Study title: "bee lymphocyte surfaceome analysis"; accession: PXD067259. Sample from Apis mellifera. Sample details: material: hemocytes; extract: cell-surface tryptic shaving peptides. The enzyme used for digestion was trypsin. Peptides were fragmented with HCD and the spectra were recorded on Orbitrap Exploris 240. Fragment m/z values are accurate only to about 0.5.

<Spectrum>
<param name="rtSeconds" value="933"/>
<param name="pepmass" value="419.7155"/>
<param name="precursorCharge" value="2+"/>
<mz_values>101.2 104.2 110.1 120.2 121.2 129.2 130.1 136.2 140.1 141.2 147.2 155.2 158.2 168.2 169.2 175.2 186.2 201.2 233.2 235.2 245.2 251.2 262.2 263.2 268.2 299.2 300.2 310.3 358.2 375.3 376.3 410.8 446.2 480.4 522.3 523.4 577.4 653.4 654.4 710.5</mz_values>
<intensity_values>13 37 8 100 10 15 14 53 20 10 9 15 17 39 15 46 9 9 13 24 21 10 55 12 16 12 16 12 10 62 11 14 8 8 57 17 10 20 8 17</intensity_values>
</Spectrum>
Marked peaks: [(175.2, "y1"), (262.2, "y2"), (375.3, "y3"), (522.3, "y4"), (653.4, "y5"), (710.5, "y6"), (186.2, "b2"), (577.4, "b5"), (245.2, "y2-NH3"), (358.2, "y3-NH3"), (168.2, "b2-H2O"), (299.2, "b3-H2O"), (300.2, "b3-NH3"), (446.2, "b4-H2O"), (101.2, "a1"), (158.2, "a2 or y1-NH3"), (410.8, "p-H2O^2"), (104.2, "imm. M"), (120.2, "imm. F"), (376.3, "y3 iso1"), (523.4, "y4 iso1"), (654.4, "y5 iso1")]
Proposed peptide: QGMFLSR (near certain)
Modified residues: none
Formula: C36H59N11O10S
Monoisotopic mass: 837.4167 Da
Precursor mass error: -0.3 ppm
Share of listed intensity explained: 69%
Backbone bonds with an ion: 6 of 6
From protein: Hexamerin 70c (Hex70c, A0A8U1C2Y4)
Residues: 87-93
Protein's organism: Apis mellifera
Neutral mass: 837.416 Da
Stretches of unproven order: none